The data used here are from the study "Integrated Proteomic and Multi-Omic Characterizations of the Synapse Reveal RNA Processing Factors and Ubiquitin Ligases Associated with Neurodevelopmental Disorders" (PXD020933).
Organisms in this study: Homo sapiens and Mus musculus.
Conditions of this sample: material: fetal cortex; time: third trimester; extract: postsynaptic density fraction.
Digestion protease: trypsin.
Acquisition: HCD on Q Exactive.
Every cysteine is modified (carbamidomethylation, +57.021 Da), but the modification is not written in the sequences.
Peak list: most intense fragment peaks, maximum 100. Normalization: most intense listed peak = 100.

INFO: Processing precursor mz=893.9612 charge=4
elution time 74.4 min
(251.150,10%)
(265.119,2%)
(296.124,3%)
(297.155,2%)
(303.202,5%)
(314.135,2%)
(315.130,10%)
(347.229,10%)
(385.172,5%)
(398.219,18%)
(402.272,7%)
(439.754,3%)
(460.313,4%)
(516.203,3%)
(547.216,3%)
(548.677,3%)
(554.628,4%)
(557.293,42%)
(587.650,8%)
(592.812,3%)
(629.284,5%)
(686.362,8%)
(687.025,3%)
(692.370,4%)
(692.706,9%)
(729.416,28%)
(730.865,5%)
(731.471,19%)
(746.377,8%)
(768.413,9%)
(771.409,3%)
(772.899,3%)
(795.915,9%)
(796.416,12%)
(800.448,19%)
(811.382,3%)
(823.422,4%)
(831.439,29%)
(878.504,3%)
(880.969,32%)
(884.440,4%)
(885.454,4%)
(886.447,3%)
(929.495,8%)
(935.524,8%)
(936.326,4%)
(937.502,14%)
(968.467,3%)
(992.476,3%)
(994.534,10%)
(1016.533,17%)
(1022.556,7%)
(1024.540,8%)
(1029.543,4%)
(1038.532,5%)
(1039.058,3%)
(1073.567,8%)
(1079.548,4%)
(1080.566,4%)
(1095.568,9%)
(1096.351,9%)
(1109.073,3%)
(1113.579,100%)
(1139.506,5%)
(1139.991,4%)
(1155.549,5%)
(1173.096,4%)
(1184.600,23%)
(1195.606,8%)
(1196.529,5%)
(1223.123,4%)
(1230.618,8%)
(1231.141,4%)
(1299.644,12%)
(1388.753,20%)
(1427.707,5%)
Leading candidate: VKAFNNKGDGPYSLVAVINSAQDAPSEAPTEVGVK
Match confidence: 99%
Calculated monoisotopic mass: 3571.8158 Da | Precursor error: -0.0 ppm | Cleavages seen: 18 of 34 | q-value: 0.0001 | Precursor neutral mass: 3571.816 Da
Peak identities: 303.202 (y3), 402.272 (y4), 729.416 (y7), 800.448 (y8), 929.495 (y9), 1016.533 (y10), 1113.579 (y11), 557.293 (y11 2+), 1184.600 (y12), 592.812 (y12 2+), 1299.644 (y13), 1427.707 (y14), 1223.123 (y24 2+), 746.377 (b14 2+), 795.915 (b15 2+), 831.439 (b16 2+), 554.628 (b16 3+), 880.969 (b17 2+), 587.650 (b17 3+), 937.502 (b18 2+), 994.534 (b19 2+), 692.370 (b20 3+), 1073.567 (b21 2+), 1230.618 (b24 2+), 1095.568 (y11-H2O), 1029.543 (b20-NH3 2+), 296.124 (int. PSE-H2O), 314.135 (int. PSE), 315.130 (int. AQD), 385.172 (int. APSE), 692.706 (b20 3+ M+1), 796.416 (b15 2+ M+1)
Probable second peptide in the scan: KECENCDCLQGFQLTHSLGGGTGSGM(+15.99)GTLLISK, charge 4, m/z 893.66; its peaks: 347.229 (y3), 460.313 (y4), 547.216 (b4), 731.471 (y7), 878.504 (y8), 935.524 (y9), 1022.556 (y10), 1096.351 (b8)